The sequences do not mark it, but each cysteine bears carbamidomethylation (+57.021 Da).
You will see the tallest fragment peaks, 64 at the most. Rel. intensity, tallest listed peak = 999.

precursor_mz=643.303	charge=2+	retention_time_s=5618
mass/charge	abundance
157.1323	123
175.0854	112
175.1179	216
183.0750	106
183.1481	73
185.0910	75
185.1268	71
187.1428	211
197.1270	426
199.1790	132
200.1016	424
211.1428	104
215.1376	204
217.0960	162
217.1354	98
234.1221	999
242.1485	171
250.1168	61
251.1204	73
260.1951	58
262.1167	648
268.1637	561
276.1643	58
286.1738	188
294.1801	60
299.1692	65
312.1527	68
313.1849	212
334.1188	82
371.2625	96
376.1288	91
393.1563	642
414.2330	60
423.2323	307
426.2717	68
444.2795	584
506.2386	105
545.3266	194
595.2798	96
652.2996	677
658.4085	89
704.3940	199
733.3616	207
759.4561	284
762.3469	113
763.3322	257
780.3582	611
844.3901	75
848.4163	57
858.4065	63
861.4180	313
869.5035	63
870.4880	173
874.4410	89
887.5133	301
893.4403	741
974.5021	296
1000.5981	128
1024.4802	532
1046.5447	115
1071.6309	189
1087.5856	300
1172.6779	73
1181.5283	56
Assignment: NFMIQGGDFTR [99%]
Theoretical neutral mass: 1284.5921 Da | Share of listed intensity explained: 45% | Neutral mass: 1284.591 Da
Annotated peaks: 175.1179 -> y1; 276.1643 -> y2; 423.2323 -> y3; 595.2798 -> y5; 652.2996 -> y6; 780.3582 -> y7; 893.4403 -> y8; 1024.4802 -> y9; 262.1167 -> b2; 393.1563 -> b3; 506.2386 -> b4; 762.3469 -> y7-18; 763.3322 -> y7-17; 376.1288 -> b3-17; 234.1221 -> a2; 242.1485 -> int(IQ); 299.1692 -> int(IQG)

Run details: The protein sample was treated with trypsin for digestion. Peptides were fragmented with HCD and the spectra were recorded on Q Exactive.